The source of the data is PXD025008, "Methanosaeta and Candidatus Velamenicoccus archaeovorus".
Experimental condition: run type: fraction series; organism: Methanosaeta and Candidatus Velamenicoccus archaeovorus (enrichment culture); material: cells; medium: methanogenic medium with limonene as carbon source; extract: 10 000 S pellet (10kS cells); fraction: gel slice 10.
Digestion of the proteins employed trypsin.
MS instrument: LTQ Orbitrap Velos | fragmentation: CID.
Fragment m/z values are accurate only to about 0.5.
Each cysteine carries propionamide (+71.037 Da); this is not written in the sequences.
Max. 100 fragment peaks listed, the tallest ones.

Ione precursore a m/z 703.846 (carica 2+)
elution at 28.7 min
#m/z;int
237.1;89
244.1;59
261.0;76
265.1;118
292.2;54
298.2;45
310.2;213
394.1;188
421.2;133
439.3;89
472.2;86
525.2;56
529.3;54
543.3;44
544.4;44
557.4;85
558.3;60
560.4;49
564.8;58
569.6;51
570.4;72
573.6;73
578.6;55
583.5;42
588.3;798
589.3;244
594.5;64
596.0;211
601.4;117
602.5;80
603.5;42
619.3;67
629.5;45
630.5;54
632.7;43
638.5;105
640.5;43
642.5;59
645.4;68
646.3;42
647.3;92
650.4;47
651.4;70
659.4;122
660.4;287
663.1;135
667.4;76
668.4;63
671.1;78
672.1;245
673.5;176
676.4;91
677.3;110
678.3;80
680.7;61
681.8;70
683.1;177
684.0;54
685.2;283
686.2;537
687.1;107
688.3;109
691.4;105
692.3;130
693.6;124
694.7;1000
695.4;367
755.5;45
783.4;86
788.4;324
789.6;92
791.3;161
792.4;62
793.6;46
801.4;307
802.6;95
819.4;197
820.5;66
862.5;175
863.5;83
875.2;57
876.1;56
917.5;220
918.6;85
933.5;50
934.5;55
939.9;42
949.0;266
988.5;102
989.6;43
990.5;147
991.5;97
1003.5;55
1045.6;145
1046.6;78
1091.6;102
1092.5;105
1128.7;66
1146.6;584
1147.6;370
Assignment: IM[Oxidation]TGAESLPGTEGK
Estimated confidence: 99%
Modifications: oxidation on M2
Formula: C58H99N15O23S
Theoretical neutral mass: 1405.6759 Da
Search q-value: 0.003
Residues the ladder does not order: I1-M2, S7-L8, P9-K14
Peak labels: {"b5-H2O": 472.2, "y6-H2O": 570.4, "y6": 588.3, "y6 isotope": 589.3, "b6-H2O": 601.4, "b6": 619.3, "b7-H2O": 688.3, "precursor-H2O++": 694.7, "y8": 788.4, "y8 isotope": 789.6, "b8-H2O": 801.4, "b8-H2O isotope": 802.6, "b8": 819.4, "b8 isotope": 820.5, "y9": 917.5, "y9 isotope": 918.6, "y10": 988.5, "y10 isotope": 989.6, "y11": 1045.6, "y12": 1146.6, "y12 isotope": 1147.6}